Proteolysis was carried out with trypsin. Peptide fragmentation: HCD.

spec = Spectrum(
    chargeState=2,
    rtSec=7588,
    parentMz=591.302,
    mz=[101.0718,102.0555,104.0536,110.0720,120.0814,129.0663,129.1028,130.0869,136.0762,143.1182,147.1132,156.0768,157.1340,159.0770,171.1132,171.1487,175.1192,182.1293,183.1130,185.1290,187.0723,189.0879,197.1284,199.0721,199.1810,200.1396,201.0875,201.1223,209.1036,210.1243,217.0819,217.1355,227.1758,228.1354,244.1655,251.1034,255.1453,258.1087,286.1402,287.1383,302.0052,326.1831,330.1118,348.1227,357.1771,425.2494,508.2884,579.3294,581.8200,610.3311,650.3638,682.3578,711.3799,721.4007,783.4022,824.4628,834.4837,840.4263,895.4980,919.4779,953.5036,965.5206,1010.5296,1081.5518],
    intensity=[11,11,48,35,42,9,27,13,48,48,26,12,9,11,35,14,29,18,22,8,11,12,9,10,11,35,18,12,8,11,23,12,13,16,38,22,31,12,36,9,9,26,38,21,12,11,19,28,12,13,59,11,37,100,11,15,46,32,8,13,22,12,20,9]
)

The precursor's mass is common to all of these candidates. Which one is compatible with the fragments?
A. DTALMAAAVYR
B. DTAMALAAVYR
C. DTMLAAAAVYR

Answer: C (DTMLAAAAVYR). Ion types: b and y; matched: 6 for A, 5 for B and 9 for C.

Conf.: 99%
Peak labels: [(104.0536, "immonium M"), (136.0762, "immonium Y"), (175.1192, "y1"), (189.0879, "a2"), (199.0721, "b2-H2O"), (217.0819, "b2"), (330.1118, "b3-H2O"), (348.1227, "b3"), (508.2884, "y4"), (579.3294, "y5"), (650.3638, "y6"), (721.4007, "y7"), (834.4837, "y8"), (965.5206, "y9")]
Likely also present: QVIGTGSFFPK (2+, m/z 590.82): y1 147.1132, b2 228.1354, y2 244.1655, y6 682.3578, y7 783.4022, y8 840.4263, y9 953.5036